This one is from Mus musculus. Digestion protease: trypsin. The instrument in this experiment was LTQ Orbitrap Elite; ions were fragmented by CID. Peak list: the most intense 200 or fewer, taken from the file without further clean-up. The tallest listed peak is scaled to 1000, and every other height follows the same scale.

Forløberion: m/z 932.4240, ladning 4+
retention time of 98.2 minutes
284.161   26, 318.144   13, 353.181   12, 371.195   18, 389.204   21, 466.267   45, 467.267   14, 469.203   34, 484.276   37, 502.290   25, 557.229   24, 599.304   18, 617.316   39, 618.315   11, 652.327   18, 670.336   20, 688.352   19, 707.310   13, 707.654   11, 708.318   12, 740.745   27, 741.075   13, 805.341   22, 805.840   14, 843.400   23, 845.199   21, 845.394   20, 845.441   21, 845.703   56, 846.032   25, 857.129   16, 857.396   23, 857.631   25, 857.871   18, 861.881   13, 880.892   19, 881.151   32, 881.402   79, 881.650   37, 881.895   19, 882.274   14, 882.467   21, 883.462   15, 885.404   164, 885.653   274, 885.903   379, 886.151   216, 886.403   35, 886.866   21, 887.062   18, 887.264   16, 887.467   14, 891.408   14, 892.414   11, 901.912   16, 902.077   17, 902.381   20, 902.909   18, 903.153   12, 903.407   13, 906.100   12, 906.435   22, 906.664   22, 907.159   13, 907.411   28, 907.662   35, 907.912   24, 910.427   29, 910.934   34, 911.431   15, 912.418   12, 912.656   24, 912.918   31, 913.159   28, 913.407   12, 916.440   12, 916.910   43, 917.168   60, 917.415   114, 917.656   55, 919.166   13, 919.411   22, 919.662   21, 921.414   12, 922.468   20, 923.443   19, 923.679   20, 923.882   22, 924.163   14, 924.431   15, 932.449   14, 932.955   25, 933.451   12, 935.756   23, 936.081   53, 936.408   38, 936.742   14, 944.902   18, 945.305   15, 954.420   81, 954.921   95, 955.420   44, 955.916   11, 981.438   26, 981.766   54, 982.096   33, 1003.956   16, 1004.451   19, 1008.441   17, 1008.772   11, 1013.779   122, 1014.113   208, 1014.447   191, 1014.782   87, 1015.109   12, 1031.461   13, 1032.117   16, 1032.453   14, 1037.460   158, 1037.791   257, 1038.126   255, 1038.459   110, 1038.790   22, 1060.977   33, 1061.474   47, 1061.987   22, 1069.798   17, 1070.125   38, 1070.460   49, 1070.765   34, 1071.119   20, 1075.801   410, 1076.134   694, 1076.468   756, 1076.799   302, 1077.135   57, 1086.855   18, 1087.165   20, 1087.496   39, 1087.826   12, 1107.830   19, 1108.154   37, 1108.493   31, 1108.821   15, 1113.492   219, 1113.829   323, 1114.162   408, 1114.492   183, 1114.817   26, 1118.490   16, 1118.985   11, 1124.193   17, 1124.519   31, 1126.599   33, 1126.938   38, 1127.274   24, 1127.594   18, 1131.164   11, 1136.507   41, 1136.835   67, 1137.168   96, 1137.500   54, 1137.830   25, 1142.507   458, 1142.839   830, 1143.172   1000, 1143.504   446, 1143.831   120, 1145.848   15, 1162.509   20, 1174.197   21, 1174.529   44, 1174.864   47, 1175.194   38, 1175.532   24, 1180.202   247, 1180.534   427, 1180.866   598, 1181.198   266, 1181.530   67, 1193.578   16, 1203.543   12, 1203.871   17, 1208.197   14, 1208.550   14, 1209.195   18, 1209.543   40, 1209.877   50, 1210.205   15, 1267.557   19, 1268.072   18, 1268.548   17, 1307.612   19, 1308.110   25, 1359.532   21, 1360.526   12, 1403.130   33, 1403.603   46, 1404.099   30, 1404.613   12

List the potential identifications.
TSLSLDAPHPSSPNSDNVGQLHIMDYNETHPEHS
ID confidence: 99%
Also possible: -

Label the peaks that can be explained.
469.203 -> y4+, 707.310 -> y6+, 557.229 -> y9++, 1359.532 -> y11+, 805.341 -> y13++, 861.881 -> y14++, 954.420 -> y16++, 1003.956 -> y17++, 1060.977 -> y18++, 707.654 -> y18+++, 1118.490 -> y19++, 1267.557 -> y22++, 1403.130 -> y25++, 935.756 -> y25+++, 981.438 -> y26+++, 1013.779 -> y27+++, 1037.460 -> y28+++, 1075.801 -> y29+++, 1113.492 -> y30+++, 1142.507 -> y31+++, 857.129 -> y31++++, 1180.202 -> y32+++, 885.404 -> y32++++, 907.159 -> y33++++, 389.204 -> b4+, 502.290 -> b5+, 617.316 -> b6+, 688.352 -> b7+, 922.468 -> b9+, 1193.578 -> b12+, 910.427 -> b18++, 1307.612 -> b25++, 916.910 -> y15-H2O++, 284.161 -> b3-H2O+, 371.195 -> b4-H2O+, 484.276 -> b5-H2O+, 599.304 -> b6-H2O+, 670.336 -> b7-H2O+, 901.912 -> b18-NH3++, 618.315 -> b6+ 13C, 805.840 -> y13++ 13C, 885.653 -> y32++++ 13C, 885.903 -> y32++++ 13C2, 886.151 -> y32++++ 13C3, 907.411 -> y33++++ 13C, 907.662 -> y33++++ 13C2, 907.912 -> y33++++ 13C3, 910.934 -> b18++ 13C, 911.431 -> b18++ 13C2, 954.921 -> y16++ 13C, 955.420 -> y16++ 13C2, 955.916 -> y16++ 13C3, 981.766 -> y26+++ 13C, 982.096 -> y26+++ 13C2, 1004.451 -> y17++ 13C, 1014.113 -> y27+++ 13C, 1014.447 -> y27+++ 13C2, 1014.782 -> y27+++ 13C3, 1037.791 -> y28+++ 13C, 1038.126 -> y28+++ 13C2, 1038.459 -> y28+++ 13C3, 1061.474 -> y18++ 13C, 1076.134 -> y29+++ 13C, 1076.468 -> y29+++ 13C2, 1076.799 -> y29+++ 13C3, 1113.829 -> y30+++ 13C, 1114.162 -> y30+++ 13C2, 1114.492 -> y30+++ 13C3, 1118.985 -> y19++ 13C, 1142.839 -> y31+++ 13C, 1143.172 -> y31+++ 13C2, 1143.504 -> y31+++ 13C3, 1180.534 -> y32+++ 13C, 1180.866 -> y32+++ 13C2, 1181.198 -> y32+++ 13C3, 1308.110 -> b25++ 13C, 1360.526 -> y11+ 13C